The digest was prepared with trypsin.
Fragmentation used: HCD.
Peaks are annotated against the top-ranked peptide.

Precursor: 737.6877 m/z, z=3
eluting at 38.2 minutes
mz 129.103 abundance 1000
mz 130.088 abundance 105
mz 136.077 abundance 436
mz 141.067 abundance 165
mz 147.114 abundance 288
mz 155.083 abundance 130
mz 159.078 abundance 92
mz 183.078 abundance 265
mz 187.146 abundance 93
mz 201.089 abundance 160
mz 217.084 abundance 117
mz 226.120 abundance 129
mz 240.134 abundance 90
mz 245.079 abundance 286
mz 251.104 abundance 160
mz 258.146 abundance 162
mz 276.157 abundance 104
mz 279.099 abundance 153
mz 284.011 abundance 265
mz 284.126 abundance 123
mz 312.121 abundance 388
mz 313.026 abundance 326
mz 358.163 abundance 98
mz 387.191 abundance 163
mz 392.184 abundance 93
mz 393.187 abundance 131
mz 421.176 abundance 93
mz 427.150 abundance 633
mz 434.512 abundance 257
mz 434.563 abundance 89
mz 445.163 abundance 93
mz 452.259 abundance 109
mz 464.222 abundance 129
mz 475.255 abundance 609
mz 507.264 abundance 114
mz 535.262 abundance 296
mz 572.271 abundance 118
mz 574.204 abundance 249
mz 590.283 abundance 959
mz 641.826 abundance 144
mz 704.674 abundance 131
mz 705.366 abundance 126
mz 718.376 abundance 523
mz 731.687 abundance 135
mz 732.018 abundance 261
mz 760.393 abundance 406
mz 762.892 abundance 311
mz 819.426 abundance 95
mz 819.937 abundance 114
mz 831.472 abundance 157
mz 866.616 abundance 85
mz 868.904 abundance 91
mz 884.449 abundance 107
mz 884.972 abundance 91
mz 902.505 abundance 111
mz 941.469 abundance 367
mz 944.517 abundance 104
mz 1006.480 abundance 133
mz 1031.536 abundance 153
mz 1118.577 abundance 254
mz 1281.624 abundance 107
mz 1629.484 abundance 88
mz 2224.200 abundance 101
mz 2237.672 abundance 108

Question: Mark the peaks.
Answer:
147.114	y1+ +K
276.157	y2+ +E
475.255	y4+ +AQ
590.283	y5+ +D
718.376	y6+ +K
831.472	y7+ +L
902.505	y8+ +A
1031.536	y9+ +E
1118.577	y10+ +S
1281.624	y11+ +Y
705.366	y12++ +K
762.892	y13++ +D
819.426	y14++ +L
941.469	y16++ +DE
704.674	y18+++ +TE
201.089	b2+ +(ac)-GT
445.163	b4+ +ED
574.204	b5+ +E
868.904	b15++
129.103	y1-H2O+
130.088	y1-NH3+
258.146	y2-H2O+
387.191	y3-NH3+
572.271	y5-H2O+
507.264	y9-H2O++
183.078	b2-H2O+
312.121	b3-H2O+
427.150	b4-H2O+
731.687	precursor-H2O+++
732.018	precursor-NH3+++
217.084	int. SE
245.079	int. ED
251.104	int. YS
358.163	int. DEL
136.077	immonium Y

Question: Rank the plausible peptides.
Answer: (ac)-GTEDELDKYSEALKDAQEK
Reliability: secure